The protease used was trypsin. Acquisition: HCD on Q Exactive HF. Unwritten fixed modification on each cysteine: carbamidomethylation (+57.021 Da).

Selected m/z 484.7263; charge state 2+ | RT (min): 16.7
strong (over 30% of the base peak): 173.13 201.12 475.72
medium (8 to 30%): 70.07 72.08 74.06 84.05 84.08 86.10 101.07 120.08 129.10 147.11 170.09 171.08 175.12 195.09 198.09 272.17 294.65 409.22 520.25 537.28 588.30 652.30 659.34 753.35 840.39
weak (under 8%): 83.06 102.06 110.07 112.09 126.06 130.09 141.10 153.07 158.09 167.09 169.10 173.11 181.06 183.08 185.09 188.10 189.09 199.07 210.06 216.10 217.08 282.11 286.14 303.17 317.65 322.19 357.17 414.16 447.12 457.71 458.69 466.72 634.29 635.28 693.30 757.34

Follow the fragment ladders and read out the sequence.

At charge 2+, a precursor m/z of 484.7263 gives a neutral mass of 967.438 Da.

Beginning at water plus a proton (19.018), read the y ions from the C-terminus:
y1 175.12: +156.10 = R
y2 322.19: +147.07 = F
y3 409.22: +87.03 = S
y4 537.28: +128.06 = Q
y5 652.30: +115.02 = D
y6 753.35: +101.05 = T
y7 840.39: +87.04 = S
Beyond the last y ion, up to the whole peptide (MH+): 128.06 = Q

The peptide comes out as QSTDQSFR, calculated mass 967.436 Da.

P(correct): 99%
Peak assignments: 74.06 -> immonium T | 84.05 -> immonium Q-NH3 | 101.07 -> a1 | 112.09 -> immonium R-NH3 | 120.08 -> immonium F | 158.09 -> y1-NH3 | 175.12 -> y1 | 188.10 -> a2 | 198.09 -> b2-H2O | 199.07 -> b2-NH3 | 216.10 -> b2 | 317.65 -> y5-H2O²⁺ | 322.19 -> y2 | 409.22 -> y3 | 414.16 -> b4-H2O | 475.72 -> precursor-H2O²⁺ | 520.25 -> y4-NH3 | 537.28 -> y4 | 634.29 -> y5-H2O | 635.28 -> y5-NH3 | 652.30 -> y5 | 753.35 -> y6 | 840.39 -> y7